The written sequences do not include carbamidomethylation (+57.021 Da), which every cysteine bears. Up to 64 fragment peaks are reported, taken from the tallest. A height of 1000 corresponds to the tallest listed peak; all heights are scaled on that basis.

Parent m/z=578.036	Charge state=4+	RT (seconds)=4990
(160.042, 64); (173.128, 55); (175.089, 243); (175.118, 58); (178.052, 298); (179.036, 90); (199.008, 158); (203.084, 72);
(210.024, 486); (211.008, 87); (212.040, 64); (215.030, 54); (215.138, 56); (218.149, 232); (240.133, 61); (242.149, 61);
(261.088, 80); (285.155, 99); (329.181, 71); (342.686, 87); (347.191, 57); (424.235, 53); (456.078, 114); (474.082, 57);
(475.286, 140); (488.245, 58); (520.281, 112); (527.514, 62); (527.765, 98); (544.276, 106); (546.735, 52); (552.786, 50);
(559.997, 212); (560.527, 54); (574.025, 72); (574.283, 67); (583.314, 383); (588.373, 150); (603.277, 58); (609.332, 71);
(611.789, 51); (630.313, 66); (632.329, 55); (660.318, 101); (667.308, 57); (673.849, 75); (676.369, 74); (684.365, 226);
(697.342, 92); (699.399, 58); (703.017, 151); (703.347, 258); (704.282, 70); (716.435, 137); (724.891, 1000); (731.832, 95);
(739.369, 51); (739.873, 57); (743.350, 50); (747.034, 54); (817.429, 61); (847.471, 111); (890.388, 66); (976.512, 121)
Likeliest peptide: AMKDEEKMEIQEMQLKEAK [moderate]; alternatively AMKDEEKMELQEMQLKEAK [very low]
These differ only by I and L, which have the same mass.
Peaks accounted for (top candidate): y17³⁺ iso1 at 703.347, a2 at 175.089, y2 at 218.149, y17³⁺ at 703.017, y5 at 588.373, y4 at 475.286, y6 at 716.435, y8 at 976.512, y7 at 847.471, y9-NH3²⁺ at 544.276, y16³⁺ at 660.318, y17⁴⁺ iso1 at 527.765, b12²⁺ at 731.832, y11²⁺ at 673.849, b2 at 203.084, y10²⁺ at 609.332, y3-H2O at 329.181, b6 at 704.282, y17⁴⁺ at 527.514, b10²⁺ at 603.277, y6-NH3 at 699.399, b11²⁺ at 667.308, y12²⁺ iso1 at 739.873, y3 at 347.191, y7²⁺ at 424.235, b9²⁺ at 546.735, y12²⁺ at 739.369, y9²⁺ at 552.786

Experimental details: The study's record names Homo sapiens and Mus musculus. Digestion protease: trypsin. Note that the instrument was Q Exactive.